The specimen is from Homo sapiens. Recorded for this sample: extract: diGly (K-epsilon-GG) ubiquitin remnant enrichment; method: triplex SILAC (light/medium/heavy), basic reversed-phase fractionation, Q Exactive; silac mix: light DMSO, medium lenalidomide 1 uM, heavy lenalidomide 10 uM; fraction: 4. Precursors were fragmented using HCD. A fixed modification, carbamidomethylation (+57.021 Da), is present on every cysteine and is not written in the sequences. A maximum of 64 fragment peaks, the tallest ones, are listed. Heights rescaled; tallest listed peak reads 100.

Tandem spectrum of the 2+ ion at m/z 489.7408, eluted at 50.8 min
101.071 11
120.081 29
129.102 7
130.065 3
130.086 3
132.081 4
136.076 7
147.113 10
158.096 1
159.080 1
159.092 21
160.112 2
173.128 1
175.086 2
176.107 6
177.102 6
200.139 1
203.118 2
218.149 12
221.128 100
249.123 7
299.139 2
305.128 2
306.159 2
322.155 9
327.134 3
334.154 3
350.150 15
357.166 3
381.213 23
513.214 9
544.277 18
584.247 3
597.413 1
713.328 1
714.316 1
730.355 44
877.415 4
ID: TFWYYAK - firm
Molecular formula: C51H63N9O11
Calculated mass: 977.4647 Da
Share of listed intensity explained: 89%
Source protein: ATP synthase F(0) complex subunit g, mitochondrial (ATP5MG, O75964)
Observed mass: 977.467 Da
Order taken from the database: none
Peak annotations:
immonium F	120.081
y1-H2O	129.102
y1-NH3	130.086
immonium Y	136.076
y1	147.113
immonium W	159.092
y2-H2O	200.139
y2	218.149
a2	221.128
b2	249.123
internal YY-CO	299.139
internal FW-CO	306.159
internal WY-CO	322.155
internal YY	327.134
internal FW	334.154
internal WY	350.150
y5-NH3^2	357.166
y3	381.213
internal WYY	513.214
y4	544.277
internal WYYA	584.247
y5-NH3	713.328
y5	730.355
y6	877.415